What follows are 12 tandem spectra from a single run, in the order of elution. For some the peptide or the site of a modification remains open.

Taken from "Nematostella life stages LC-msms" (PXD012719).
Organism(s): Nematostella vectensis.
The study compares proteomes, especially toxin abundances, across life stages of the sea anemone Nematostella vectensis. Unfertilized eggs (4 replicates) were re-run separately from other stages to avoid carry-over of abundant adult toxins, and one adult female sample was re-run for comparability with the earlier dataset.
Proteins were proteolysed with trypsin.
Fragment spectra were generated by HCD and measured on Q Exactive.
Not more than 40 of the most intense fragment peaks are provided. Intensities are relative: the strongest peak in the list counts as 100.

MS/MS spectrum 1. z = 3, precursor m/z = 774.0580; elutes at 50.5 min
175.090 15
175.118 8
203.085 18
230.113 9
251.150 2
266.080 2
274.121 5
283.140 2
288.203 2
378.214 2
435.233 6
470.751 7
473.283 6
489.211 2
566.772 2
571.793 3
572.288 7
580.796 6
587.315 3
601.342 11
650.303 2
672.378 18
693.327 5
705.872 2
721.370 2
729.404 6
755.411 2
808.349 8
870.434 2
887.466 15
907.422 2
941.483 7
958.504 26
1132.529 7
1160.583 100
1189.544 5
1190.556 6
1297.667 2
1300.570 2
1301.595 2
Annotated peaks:
y1	175.118
y2	288.203
y4	473.283
y5	601.342
y6	672.378
y8	887.466
y9	958.504
y11	1160.583
y11²⁺	580.796
y7-H2O	755.411
y7-H2O²⁺	378.214
y8-H2O²⁺	435.233
y9-NH3	941.483
y9-H2O²⁺	470.751
y11-H2O²⁺	571.793
y11-NH3²⁺	572.288
b8-H2O	870.434
int(AM-CO)	175.090
int(AM)	203.085
int(LH)	251.150
int(AMA)	274.121
Possible sequences: {"SYKMLHGADRAMANTAQNALR selected as M+1": "90%"}
Calculated mass: 2318.1372 Da
Explained intensity: 79%
Cleavages seen: 8 of 20
Taxon: Nematostella vectensis
Residues whose order the peaks leave open: S1-R10, A11-M12, N14-T15, N18-A19

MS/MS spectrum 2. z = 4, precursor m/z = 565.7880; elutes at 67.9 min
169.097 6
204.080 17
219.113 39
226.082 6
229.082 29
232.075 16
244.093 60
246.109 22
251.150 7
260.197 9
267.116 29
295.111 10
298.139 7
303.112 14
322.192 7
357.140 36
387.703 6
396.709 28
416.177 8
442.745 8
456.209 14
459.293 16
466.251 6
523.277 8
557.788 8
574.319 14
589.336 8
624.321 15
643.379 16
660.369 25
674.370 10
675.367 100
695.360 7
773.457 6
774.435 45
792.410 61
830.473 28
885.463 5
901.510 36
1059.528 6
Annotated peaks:
y4	466.251
y5	523.277
y6	624.321
y7	695.360
y8	792.410
y8²⁺	396.709
b2	295.111
y8-H2O²⁺	387.703
a2	267.116
int(SSA)	246.109
Possible sequences: {"YMLETNKIDSSAIPATGPHGR selected as M+2": "90%"}
Calculated mass: 2257.1161 Da
Explained intensity: 24%
Cleavages seen: 6 of 20
Taxon: Nematostella vectensis
Residues whose order the peaks leave open: Y1-M2, L3-I13, P18-R21

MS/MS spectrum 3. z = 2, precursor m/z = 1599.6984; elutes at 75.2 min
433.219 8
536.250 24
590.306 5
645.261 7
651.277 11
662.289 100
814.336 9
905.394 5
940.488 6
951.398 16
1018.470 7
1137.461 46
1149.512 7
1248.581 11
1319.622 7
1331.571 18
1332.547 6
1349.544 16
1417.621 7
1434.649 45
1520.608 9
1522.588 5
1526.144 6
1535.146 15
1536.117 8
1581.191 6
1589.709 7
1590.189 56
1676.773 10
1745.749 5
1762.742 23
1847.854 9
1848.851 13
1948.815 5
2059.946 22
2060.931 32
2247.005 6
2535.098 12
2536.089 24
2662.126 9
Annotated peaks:
y5	536.250
y6	651.277
y7	814.336
y8	951.398
y10	1137.461
y12	1349.544
y14	1520.608
y16	1762.742
y18	1948.815
y23	2535.098
b3	433.219
b5	662.289
b7	905.394
b8	1018.470
b9	1149.512
b10	1248.581
b11	1319.622
b12	1434.649
b14	1676.773
b16	1847.854
b18	2059.946
b5-NH3	645.261
b12-NH3	1417.621
p-NH3²⁺	1590.189
b16 isotope	1848.851
y23 isotope	2536.089
Possible sequences: {"RFENDGWLMVADNKGNPDGEHYDATC[Carbamidomethyl]GK selected as M+2": "95%"}
Calculated mass: 3195.3774 Da
Explained intensity: 79%
Cleavages seen: 15 of 27
Taxon: Nematostella vectensis
Residues whose order the peaks leave open: R1-E3, N4-D5, G6-W7, N13-K14, G15-N16, P17-D18, G19-E20, A24-K28

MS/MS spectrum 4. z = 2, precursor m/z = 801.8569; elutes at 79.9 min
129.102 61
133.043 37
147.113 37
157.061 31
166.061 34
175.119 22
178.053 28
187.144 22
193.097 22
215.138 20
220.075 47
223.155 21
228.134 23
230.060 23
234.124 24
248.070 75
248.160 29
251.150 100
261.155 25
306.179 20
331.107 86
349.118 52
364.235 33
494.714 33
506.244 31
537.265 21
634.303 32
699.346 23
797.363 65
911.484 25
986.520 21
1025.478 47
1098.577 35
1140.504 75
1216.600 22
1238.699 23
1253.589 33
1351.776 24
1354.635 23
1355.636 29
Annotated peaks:
y1	147.113
y2	248.160
y4	506.244
y5	634.303
y6	797.363
y8	1025.478
y9	1140.504
y10	1253.589
y11	1354.635
b2	248.070
b3	349.118
y1-H2O	129.102
b2-H2O	230.060
b3-H2O	331.107
a1	133.043
a2	220.075
int(TL-CO)	187.144
int(TL)	215.138
y11 isotope	1355.636
Possible sequences: {"C[Carbamidomethyl]STLDDIYQEETK selected as M+1": "99%"}
Calculated mass: 1600.6927 Da
Explained intensity: 57%
Cleavages seen: 9 of 12
Taxon: Nematostella vectensis
Residues whose order the peaks leave open: C1-S2, D6-I7

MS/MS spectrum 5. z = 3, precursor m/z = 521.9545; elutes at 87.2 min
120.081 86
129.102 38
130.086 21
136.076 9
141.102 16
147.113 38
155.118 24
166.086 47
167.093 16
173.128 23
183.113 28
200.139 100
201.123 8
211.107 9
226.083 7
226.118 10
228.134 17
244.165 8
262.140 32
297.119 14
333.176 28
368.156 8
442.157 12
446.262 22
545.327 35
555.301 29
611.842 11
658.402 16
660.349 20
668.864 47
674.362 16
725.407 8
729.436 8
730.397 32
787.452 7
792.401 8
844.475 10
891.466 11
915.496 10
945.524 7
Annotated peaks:
y1	147.113
y2	262.140
y3	333.176
y3²⁺	167.093
y4	446.262
y5	545.327
y7	787.452
y9²⁺	555.301
y10²⁺	611.842
y11²⁺	668.864
y12²⁺	725.407
b2	228.134
y1-H2O	129.102
y1-NH3	130.086
y11-NH3²⁺	660.349
b2-NH3	211.107
a2	200.139
Possible sequences: {"NINIH[Carbamidomethyl]QLEVLADK": "70%", "something unlisted": "30%"}

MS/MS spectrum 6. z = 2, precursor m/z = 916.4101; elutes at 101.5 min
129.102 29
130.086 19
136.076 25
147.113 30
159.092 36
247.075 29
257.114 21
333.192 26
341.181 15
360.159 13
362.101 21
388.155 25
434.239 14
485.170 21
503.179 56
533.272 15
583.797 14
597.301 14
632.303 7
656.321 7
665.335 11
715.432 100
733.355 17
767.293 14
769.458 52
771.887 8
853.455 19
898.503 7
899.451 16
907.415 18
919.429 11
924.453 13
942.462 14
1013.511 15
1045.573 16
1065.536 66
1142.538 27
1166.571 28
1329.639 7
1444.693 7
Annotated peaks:
y1	147.113
y2	333.192
y3	434.239
y4	597.301
y6	853.455
y8	1065.536
y8²⁺	533.272
y9	1166.571
y9²⁺	583.797
y10	1329.639
y10²⁺	665.335
b2	257.114
b3	388.155
b4	503.179
b6	767.293
y1-H2O	129.102
y1-NH3	130.086
y10-H2O²⁺	656.321
b4-H2O	485.170
a3	360.159
p-H2O²⁺	907.415
int(DM)	247.075
int(PDK)	341.181
int(DMD)	362.101
int(PDKQY)	632.303
int(PDKQYT)	733.355
immonium Y	136.076
immonium W	159.092
Possible sequences: {"[Formyl]-IDMDYTPDKQYTWK": "90%"}
Calculated mass: 1830.8135 Da
Explained intensity: 68%
Cleavages seen: 10 of 13
Taxon: Nematostella vectensis
Residues whose order the peaks leave open: I1-D2, P7-D8, K9-Q10

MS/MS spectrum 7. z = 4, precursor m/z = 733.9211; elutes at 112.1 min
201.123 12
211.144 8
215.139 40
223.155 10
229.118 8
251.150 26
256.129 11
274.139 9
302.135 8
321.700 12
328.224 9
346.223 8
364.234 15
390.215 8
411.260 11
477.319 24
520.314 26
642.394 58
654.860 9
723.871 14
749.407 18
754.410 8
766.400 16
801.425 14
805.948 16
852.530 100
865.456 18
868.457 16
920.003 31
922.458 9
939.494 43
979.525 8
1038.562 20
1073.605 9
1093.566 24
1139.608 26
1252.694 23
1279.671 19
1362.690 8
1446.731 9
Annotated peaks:
y6	642.394
y6²⁺	321.700
y8	852.530
b2	251.150
b3	364.234
b4	477.319
b9	1073.605
b13²⁺	749.407
b14²⁺	805.948
b16²⁺	920.003
b3-H2O	346.223
a2	223.155
int(LD-CO)	201.123
int(LP)	211.144
int(LD)	229.118
Possible sequences: {"HLILPEKNQPPTELLDLQPLPVSALR selected as M+1": "85%", "something unlisted": "15%"}
Calculated mass: 2930.6593 Da
Explained intensity: 47%
Cleavages seen: 9 of 25
Taxon: Nematostella vectensis
Residues whose order the peaks leave open: H1-L2, P5-Q9, P10-E13, L15-D16, L17-Q18, P19-L20, P21-R26

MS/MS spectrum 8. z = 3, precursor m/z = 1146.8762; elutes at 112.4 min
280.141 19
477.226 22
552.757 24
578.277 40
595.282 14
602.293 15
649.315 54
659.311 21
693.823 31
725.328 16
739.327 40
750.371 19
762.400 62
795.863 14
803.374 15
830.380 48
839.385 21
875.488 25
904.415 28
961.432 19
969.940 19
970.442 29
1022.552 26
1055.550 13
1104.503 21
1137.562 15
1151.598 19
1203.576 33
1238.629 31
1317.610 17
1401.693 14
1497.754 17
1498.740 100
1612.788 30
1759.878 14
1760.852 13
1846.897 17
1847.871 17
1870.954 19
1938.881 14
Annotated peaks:
y5	477.226
y6	578.277
y7	649.315
y8	762.400
y9	875.488
y10	1022.552
y11	1151.598
y12	1238.629
y13	1401.693
y14	1498.740
y15	1612.788
y17	1846.897
b3	280.141
b6	595.282
b8	803.374
b9	904.415
b11	1104.503
b11²⁺	552.757
b12	1203.576
b12²⁺	602.293
b13	1317.610
b13²⁺	659.311
b14²⁺	739.327
b15²⁺	795.863
b16²⁺	839.385
b18	1938.881
b18²⁺	969.940
b16-H2O²⁺	830.380
b18-NH3²⁺	961.432
b18²⁺ isotope	970.442
Possible sequences: {"AAHTVDAHTAEVNC[Carbamidomethyl]LSFNPYSEFILATGSADK selected as M+2": "99%"}
Calculated mass: 3435.6041 Da
Explained intensity: 83%
Cleavages seen: 21 of 31
Taxon: Nematostella vectensis
Residues whose order the peaks leave open: A1-H3, T4-D6, A7-H8, A10-E11, G28-K32

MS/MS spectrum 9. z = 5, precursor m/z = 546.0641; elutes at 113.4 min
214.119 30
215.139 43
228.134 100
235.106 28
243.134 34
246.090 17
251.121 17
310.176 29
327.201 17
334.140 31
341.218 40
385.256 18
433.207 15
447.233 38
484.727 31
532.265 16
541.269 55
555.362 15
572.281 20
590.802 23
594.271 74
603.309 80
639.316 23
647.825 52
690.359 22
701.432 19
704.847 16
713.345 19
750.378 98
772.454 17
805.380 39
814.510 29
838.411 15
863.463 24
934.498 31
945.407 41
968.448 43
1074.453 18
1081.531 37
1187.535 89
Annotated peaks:
y2	310.176
y3	447.233
y5	690.359
y6	805.380
y7	968.448
y7²⁺	484.727
y8	1081.531
y8²⁺	541.269
y9²⁺	590.802
y10²⁺	647.825
y11²⁺	713.345
b2	243.134
b7	838.411
b10	1187.535
b10²⁺	594.271
y8-H2O²⁺	532.265
y10-NH3²⁺	639.316
a2	215.139
int(NV)	214.119
int(YA)	235.106
int(MN)	246.090
int(NVL)	327.201
Possible sequences: {"LEDVHPFYADLMNVLYDKDHYK selected as M+1": "99%"}
Calculated mass: 2724.2894 Da
Explained intensity: 55%
Cleavages seen: 12 of 21
Taxon: Nematostella vectensis
Residues whose order the peaks leave open: L1-E2, D3-F7, Y8-D10, K18-D19, Y21-K22

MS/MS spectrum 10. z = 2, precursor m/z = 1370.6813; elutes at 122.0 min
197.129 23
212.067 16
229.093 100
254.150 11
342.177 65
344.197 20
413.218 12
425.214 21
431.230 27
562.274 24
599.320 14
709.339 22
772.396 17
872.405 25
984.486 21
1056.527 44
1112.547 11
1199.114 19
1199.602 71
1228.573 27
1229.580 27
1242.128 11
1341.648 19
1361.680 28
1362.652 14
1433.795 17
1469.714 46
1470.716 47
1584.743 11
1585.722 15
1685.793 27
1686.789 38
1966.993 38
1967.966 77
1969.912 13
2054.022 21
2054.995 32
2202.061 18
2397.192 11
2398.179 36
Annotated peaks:
y3	425.214
y4	562.274
y5	709.339
y6	872.405
y8	1056.527
y10	1228.573
y11	1341.648
y13	1469.714
y14	1584.743
y15	1685.793
y19	2054.022
y22	2397.192
b2	229.093
b3	342.177
b7	772.396
b2-NH3	212.067
int(PV)	197.129
int(PVF)	344.197
int(PVFS)	431.230
int(PVFSPA)	599.320
y10 isotope	1229.580
y13 isotope	1470.716
y15 isotope	1686.789
y22 isotope	2398.179
Possible sequences: {"NNIPVFSPAITDGAIGDAIYFHSYR selected as M+2": "99%"}
Calculated mass: 2737.3500 Da
Explained intensity: 64%
Cleavages seen: 14 of 24
Taxon: Nematostella vectensis
Residues whose order the peaks leave open: P4-F6, P8-I10, G13-A14, G16-D17, A18-I19, S23-R25

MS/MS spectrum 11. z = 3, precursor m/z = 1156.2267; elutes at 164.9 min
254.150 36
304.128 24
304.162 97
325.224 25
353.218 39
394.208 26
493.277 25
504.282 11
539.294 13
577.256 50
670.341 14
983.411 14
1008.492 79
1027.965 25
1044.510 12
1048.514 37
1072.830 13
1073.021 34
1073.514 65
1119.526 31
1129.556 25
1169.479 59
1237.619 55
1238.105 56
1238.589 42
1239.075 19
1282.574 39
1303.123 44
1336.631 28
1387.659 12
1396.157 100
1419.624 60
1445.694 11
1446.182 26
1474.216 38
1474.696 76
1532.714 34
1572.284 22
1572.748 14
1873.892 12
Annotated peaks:
y2	304.162
y5	577.256
y8	983.411
y9	1169.479
y10	1282.574
y11	1419.624
y12	1532.714
y15	1873.892
y17²⁺	1044.510
y18²⁺	1073.021
y19²⁺	1129.556
y21²⁺	1237.619
y22²⁺	1303.123
y23²⁺	1396.157
y24²⁺	1445.694
y25²⁺	1474.216
y27²⁺	1572.284
y27³⁺	1048.514
y23-NH3²⁺	1387.659
b3-H2O	304.128
b28-NH3²⁺	1572.748
int(PVG)	254.150
int(PVGV)	353.218
int(PVGVW)	539.294
int(PVGVWM)	670.341
y18²⁺ isotope	1073.514
Possible sequences: {"YSAPVGVWMSEIGTLNQVIHLWQYDSADER selected as M+2": "99%"}
Calculated mass: 3463.6507 Da
Explained intensity: 67%
Cleavages seen: 17 of 29
Taxon: Nematostella vectensis
Residues whose order the peaks leave open: Y1-A3, P4-V5, S10-E11, T14-L15, N16-V18, Q23-D25, S26-D28, E29-R30

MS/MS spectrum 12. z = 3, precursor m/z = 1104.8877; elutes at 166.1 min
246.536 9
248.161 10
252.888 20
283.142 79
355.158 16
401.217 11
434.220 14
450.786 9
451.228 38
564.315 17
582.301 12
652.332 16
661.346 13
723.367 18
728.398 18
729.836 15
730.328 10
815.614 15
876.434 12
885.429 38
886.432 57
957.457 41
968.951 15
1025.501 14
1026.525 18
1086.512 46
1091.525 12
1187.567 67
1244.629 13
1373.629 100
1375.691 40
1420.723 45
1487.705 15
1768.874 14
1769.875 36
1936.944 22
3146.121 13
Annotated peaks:
y2	248.161
y4	434.220
y6	652.332
y7	723.367
y8	886.432
y9	957.457
y10	1086.512
y11	1187.567
y12	1373.629
y16	1768.874
y18	1936.944
y19²⁺	1025.501
y16-NH3²⁺	876.434
b12-H2O	1244.629
int(APN)	283.142
int(IWT)	401.217
int(PAPNA)	451.228
int(PAPNAI)	564.315
int(PNAIW)	582.301
int(PQEFIL)	728.398
y16 isotope	1769.875
Possible sequences: {"ATFGLASPQEFILPAPNAIWTEAYAAFDATK selected as M+1": "50%", "ATFGLASPQEFILPAPN[Deamidated]AIWTEAYAAFDATK": "30%", "ATFGLASPQ[Deamidated]EFILPAPNAIWTEAYAAFDATK": "10%"}
The extra dalton could be deamidation or an isotope peak.
Taxon: Nematostella vectensis